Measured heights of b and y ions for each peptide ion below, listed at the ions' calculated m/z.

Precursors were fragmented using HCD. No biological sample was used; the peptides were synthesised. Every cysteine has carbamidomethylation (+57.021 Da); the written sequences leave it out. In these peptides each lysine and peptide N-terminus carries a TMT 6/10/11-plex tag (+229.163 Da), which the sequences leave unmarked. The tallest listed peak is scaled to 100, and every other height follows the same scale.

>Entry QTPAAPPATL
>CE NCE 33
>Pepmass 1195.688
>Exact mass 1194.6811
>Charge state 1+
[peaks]
* 1064.594 -> 3 [b9+]
* 963.546 -> 3 [b8+]
* 838.467 -> 1 [y9+]
* 795.456 -> 5 [b6+]
* 737.419 -> 6 [y8+]
* 698.403 -> 100 [b5+]
* 627.366 -> 49 [b4+]
* 569.329 -> 3 [y6+]
* 556.329 -> 1 [b3+]
* 498.292 -> 86 [y5+]
* 459.276 -> 40 [b2+]
* 401.239 -> 7 [y4+]
* 358.229 -> 22 [b1+]
* 233.150 -> 2 [y2+]

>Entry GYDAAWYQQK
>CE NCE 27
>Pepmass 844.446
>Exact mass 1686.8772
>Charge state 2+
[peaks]
* 1401.700 -> 2 [y9+]
* 1312.616 -> 7 [b9+]
* 1238.637 -> 5 [y8+]
* 1184.557 -> 9 [b8+]
* 1123.610 -> 42 [y7+]
* 1056.499 -> 12 [b7+]
* 1052.573 -> 12 [y6+]
* 981.536 -> 19 [y5+]
* 893.435 -> 24 [b6+]
* 795.456 -> 30 [y4+]
* 707.356 -> 31 [b5+]
* 636.319 -> 16 [b4+]
* 632.393 -> 21 [y3+]
* 565.282 -> 100 [b3+]
* 504.334 -> 22 [y2+]
* 450.255 -> 11 [b2+]
* 376.276 -> 31 [y1+]
* 287.192 -> 10 [b1+]

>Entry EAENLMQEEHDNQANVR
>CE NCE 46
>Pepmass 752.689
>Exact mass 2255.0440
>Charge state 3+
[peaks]
* 1211.540 -> 2 [y10+]
* 1174.561 -> 1 [b8+]
* 1082.497 -> 2 [y9+]
* 1045.519 -> 2 [b7+]
* 953.455 -> 5 [y8+]
* 917.460 -> 7 [b6+]
* 816.396 -> 13 [y7+]
* 786.419 -> 29 [b5+]
* 701.369 -> 24 [y6+]
* 673.335 -> 100 [b4+]
* 587.326 -> 5 [y5+]
* 559.292 -> 54 [b3+]
* 477.231 -> 1 [y8++]
* 459.267 -> 7 [y4+]
* 430.250 -> 25 [b2+]
* 388.230 -> 4 [y3+]
* 359.213 -> 24 [b1+]
* 274.187 -> 4 [y2+]
* 175.119 -> 19 [y1+]

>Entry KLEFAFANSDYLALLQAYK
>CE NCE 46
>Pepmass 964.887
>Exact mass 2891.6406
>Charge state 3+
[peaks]
* 1581.868 -> 2 [b10+]
* 1379.809 -> 2 [b8+]
* 1265.766 -> 3 [b7+]
* 1194.729 -> 8 [b6+]
* 1047.660 -> 22 [b5+]
* 1035.640 -> 2 [y7+]
* 976.623 -> 23 [b4+]
* 964.603 -> 2 [y6+]
* 851.519 -> 6 [y5+]
* 829.555 -> 34 [b3+]
* 791.438 -> 21 [b10++]
* 738.435 -> 8 [y4+]
* 733.924 -> 2 [b9++]
* 700.512 -> 13 [b2+]
* 690.408 -> 12 [b8++]
* 633.387 -> 21 [b7++]
* 610.376 -> 22 [y3+]
* 597.868 -> 44 [b6++]
* 587.428 -> 36 [b1+]
* 539.339 -> 27 [y2+]
* 524.334 -> 84 [b5++]
* 488.815 -> 65 [b4++]
* 415.281 -> 100 [b3++]
* 376.276 -> 42 [y1+]
* 350.760 -> 11 [b2++]
* 294.218 -> 14 [b1++]

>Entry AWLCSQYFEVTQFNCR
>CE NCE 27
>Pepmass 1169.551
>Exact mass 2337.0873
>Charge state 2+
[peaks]
* 1738.731 -> 18 [y13+]
* 1578.701 -> 34 [y12+]
* 1513.735 -> 22 [b10+]
* 1414.666 -> 17 [b9+]
* 1363.610 -> 26 [y10+]
* 1285.624 -> 18 [b8+]
* 1138.555 -> 45 [b7+]
* 1053.478 -> 21 [y8+]
* 975.492 -> 38 [b6+]
* 924.436 -> 52 [y7+]
* 847.433 -> 15 [b5+]
* 825.367 -> 64 [y6+]
* 760.401 -> 43 [b4+]
* 724.320 -> 27 [y5+]
* 600.371 -> 100 [b3+]
* 596.261 -> 26 [y4+]
* 487.287 -> 72 [b2+]
* 449.193 -> 17 [y3+]
* 301.207 -> 72 [b1+]
* 175.119 -> 29 [y1+]

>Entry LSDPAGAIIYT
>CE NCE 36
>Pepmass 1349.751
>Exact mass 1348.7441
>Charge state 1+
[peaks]
* 1067.630 -> 4 [b9+]
* 954.546 -> 12 [b8+]
* 841.462 -> 30 [b7+]
* 770.425 -> 19 [b6+]
* 713.403 -> 8 [b5+]
* 642.366 -> 4 [b4+]
* 545.313 -> 100 [b3+]
* 430.286 -> 10 [b2+]
* 343.254 -> 13 [b1+]

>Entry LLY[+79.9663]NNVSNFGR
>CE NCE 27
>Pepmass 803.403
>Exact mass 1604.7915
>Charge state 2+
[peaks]
* 1431.687 -> 13 [b10+]
* 1374.666 -> 8 [b9+]
* 1263.552 -> 55 [y10+]
* 1227.597 -> 15 [b8+]
* 1150.468 -> 21 [y9+]
* 1113.554 -> 8 [b7+]
* 1026.522 -> 35 [b6+]
* 927.454 -> 18 [b5+]
* 907.438 -> 14 [y8+]
* 813.411 -> 11 [b4+]
* 699.368 -> 14 [b3+]
* 679.352 -> 19 [y6+]
* 580.284 -> 44 [y5+]
* 493.252 -> 22 [y4+]
* 456.338 -> 39 [b2+]
* 379.209 -> 28 [y3+]
* 343.254 -> 100 [b1+]
* 232.140 -> 21 [y2+]
* 175.119 -> 27 [y1+]